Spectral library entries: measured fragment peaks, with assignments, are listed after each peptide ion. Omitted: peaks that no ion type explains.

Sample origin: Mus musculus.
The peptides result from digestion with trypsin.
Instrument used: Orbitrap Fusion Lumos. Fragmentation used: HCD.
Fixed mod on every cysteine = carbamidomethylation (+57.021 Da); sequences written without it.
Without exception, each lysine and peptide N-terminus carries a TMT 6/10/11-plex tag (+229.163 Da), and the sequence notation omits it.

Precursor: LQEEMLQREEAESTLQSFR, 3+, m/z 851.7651
(120.081,26) <imm F>,(158.092,15) <y1-NH3>,(175.119,56) <y1>,(230.170,100) <cleaved tag>,(242.150,17) <int. LQ>,
(305.161,18) <y2-NH3>,(315.259,24) <a1>,(322.187,13) <y2>,(343.254,45) <b1>,(392.193,10) <y3-NH3>,
(409.219,18) <y3>,(471.313,28) <b2>,(572.361,11) <a3>,(600.356,36) <b3>,(650.362,12) <y5>,
(701.403,11) <a4>,(729.398,90) <b4>,(751.410,16) <y6>,(758.389,15) <b10(2+)>,(793.906,12) <b11(2+)>,
(832.444,12) <a5>,(838.442,45) <y7>,(846.094,18) <p-NH3(3+)>,(858.427,23) <b12(2+)>,(860.439,72) <b5>,
(901.945,14) <b13(2+)>,(902.444,21) <b13(2+) isotope>,(912.948,13) <y15(2+)>,(913.450,20) <y15(2+) isotope>,(943.460,21) <b14-H2O(2+)>,
(952.469,21) <b14(2+)>,(952.969,33) <b14(2+) isotope>,(967.484,19) <y8>,(973.522,40) <b6>,(977.471,15) <y16(2+)>,
(977.973,21) <y16(2+) isotope>,(1038.520,38) <y9>,(1097.514,21) <y18-NH3(2+)>,(1101.581,20) <b7>,(1167.564,28) <y10>,
(1278.595,11) <y11-H2O>,(1296.606,34) <y11>,(1435.681,11) <y12-NH3>
Match confidence: 99%